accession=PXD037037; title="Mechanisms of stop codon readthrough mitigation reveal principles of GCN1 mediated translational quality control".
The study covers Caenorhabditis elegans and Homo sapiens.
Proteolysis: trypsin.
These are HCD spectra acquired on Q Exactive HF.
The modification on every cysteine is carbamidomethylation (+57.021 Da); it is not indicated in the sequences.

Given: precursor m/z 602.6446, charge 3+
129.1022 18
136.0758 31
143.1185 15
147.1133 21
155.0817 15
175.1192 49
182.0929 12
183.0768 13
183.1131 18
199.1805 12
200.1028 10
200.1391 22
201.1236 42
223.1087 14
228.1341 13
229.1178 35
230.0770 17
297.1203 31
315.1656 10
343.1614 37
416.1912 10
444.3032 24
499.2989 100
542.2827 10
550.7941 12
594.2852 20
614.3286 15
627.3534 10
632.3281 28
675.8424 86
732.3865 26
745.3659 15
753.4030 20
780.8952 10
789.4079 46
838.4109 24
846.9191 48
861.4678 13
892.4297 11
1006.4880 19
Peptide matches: {"IDNLSYQTTPNDLRR": 0.99}
Precursor error: +2.9 ppm
Cleavages seen: 8 of 14
Source protein: Probable splicing factor, arginine/serine-rich 4 (rsp-4, Q09511)
Taxon: Caenorhabditis elegans
Residues the ladder does not order: Q7-D12, L13-R14
Peak identities:
675.84 y11(2+)
175.12 y1
846.92 y14(2+)
789.41 y13(2+)
201.12 a2
343.16 b3
229.12 b2
136.08 imm(Y)
632.33 y10(2+)
732.39 y12(2+)
838.41 y14-17(2+)
444.30 y3
200.14 int(NL-28)
753.40 y6-17
230.08 int(DN)
228.13 int(NL)
550.79 y9(2+)
542.28 y9-17(2+)
315.17 a3
780.90 y13-17(2+)